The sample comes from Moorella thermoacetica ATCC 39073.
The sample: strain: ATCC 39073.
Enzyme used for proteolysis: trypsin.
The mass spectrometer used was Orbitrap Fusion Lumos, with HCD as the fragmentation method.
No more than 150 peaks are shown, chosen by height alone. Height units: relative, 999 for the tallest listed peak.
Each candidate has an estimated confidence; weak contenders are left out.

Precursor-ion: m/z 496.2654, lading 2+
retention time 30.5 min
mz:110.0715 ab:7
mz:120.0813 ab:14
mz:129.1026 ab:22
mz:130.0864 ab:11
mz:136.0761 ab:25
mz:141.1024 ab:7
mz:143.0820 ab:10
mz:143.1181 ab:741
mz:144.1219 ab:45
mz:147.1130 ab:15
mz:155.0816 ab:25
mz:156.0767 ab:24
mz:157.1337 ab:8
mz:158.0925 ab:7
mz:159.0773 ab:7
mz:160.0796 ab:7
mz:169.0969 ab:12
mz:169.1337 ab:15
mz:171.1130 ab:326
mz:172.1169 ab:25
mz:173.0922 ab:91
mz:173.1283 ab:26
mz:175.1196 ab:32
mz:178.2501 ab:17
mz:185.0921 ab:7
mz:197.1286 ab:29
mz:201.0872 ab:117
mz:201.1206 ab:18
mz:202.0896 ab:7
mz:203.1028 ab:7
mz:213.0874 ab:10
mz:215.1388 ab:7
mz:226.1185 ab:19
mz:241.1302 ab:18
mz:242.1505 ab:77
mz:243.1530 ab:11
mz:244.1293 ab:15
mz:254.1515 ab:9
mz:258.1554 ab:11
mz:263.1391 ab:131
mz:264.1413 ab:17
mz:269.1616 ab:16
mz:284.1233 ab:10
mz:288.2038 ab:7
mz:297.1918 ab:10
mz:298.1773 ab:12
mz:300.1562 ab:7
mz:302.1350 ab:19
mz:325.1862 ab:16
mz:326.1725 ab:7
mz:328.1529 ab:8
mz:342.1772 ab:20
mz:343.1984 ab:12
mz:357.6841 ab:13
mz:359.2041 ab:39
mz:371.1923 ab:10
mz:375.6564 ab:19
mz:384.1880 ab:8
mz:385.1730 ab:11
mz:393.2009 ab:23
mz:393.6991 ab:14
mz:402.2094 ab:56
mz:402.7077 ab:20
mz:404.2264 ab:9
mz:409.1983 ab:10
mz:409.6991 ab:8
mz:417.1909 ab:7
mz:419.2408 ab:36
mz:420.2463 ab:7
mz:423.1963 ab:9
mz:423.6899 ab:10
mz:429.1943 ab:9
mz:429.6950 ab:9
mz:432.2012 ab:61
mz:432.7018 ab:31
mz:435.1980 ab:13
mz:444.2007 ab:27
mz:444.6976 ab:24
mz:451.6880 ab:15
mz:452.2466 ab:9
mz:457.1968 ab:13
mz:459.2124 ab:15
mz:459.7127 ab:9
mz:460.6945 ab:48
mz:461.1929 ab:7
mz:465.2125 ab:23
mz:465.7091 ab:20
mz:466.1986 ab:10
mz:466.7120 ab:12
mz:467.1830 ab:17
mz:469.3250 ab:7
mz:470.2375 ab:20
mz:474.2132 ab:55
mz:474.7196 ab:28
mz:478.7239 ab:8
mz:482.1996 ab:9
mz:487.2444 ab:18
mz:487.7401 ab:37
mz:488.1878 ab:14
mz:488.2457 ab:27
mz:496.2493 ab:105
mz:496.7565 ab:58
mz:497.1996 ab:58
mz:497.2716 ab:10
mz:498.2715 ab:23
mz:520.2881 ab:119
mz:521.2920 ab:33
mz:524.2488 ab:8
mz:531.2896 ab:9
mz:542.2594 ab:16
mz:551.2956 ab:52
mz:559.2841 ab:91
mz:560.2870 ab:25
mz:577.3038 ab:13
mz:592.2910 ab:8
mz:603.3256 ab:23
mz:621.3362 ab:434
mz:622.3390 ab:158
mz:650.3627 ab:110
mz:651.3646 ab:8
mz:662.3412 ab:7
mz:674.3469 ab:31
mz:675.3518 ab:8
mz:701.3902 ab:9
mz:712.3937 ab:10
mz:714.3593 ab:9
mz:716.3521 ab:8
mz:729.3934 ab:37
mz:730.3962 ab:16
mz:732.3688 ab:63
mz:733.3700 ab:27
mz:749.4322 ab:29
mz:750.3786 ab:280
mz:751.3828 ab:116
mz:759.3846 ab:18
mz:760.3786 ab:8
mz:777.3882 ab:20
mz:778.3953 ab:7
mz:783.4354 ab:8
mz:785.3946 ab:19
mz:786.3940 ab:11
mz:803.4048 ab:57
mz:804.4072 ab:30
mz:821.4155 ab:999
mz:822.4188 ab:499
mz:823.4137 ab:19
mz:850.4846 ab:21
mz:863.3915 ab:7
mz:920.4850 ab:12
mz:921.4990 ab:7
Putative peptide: AVAETTRPF [high]
Bonds covered: 7 of 8 | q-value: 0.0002 | Neutral mass: 990.516 Da | Termini: one end was not made by the enzyme
Annotation:
* 120.0813 = imm(F)
* 143.1181 = a2+
* 144.1219 = a2+ iso1
* 171.1130 = b2+
* 172.1169 = b2+ iso1
* 173.0922 = internal AE-CO
* 185.0921 = internal TT-H2O
* 201.0872 = internal AE
* 202.0896 = internal AE iso1
* 203.1028 = internal TT
* 242.1505 = b3+
* 243.1530 = b3+ iso1
* 258.1554 = internal TR
* 263.1391 = y2+
* 264.1413 = y2+ iso1
* 284.1233 = internal AET-H2O
* 300.1562 = internal VAE
* 302.1350 = internal AET
* 343.1984 = a4+
* 359.2041 = internal TTR
* 371.1923 = b4+
* 402.2094 = y3-NH3+
* 419.2408 = y3+
* 420.2463 = y3+ iso1
* 488.2457 = internal ETTR
* 520.2881 = y4+
* 521.2920 = y4+ iso1
* 603.3256 = y5-H2O+
* 621.3362 = y5+
* 622.3390 = y5+ iso1
* 701.3902 = a7+
* 729.3934 = b7+
* 730.3962 = b7+ iso1
* 732.3688 = y6-H2O+
* 733.3700 = y6-H2O+ iso1
* 750.3786 = y6+
* 751.3828 = y6+ iso1
* 803.4048 = y7-H2O+
* 804.4072 = y7-H2O+ iso1
* 821.4155 = y7+
* 822.4188 = y7+ iso1
* 920.4850 = y8+